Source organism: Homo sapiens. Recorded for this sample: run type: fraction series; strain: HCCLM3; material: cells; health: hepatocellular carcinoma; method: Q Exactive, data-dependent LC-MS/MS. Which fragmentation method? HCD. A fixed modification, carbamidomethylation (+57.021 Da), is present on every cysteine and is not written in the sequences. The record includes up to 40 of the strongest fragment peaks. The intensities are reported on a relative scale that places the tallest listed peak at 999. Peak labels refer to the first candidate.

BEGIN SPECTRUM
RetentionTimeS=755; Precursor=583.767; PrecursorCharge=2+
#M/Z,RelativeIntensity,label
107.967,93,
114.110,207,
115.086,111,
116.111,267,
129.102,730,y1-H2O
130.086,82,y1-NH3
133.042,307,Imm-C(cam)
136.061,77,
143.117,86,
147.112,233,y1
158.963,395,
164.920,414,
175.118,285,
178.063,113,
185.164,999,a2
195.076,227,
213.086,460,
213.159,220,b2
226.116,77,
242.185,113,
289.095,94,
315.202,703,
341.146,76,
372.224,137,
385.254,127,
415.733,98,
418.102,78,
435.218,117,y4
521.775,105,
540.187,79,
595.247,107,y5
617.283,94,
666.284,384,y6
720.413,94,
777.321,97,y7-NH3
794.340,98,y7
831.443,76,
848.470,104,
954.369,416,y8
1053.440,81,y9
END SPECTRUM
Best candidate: IVCQACSSNK
Confidence: 99%
Also possible: none close
Molecular formula: C45H79N15O17S2; Calculated monoisotopic mass: 1165.5220 Da; Matched intensity: 45%; Source protein: FYVE, RhoGEF and PH domain-containing protein 6 (FGD6, Q6ZV73); Position in protein: 1250-1259; Precursor neutral mass: 1165.519 Da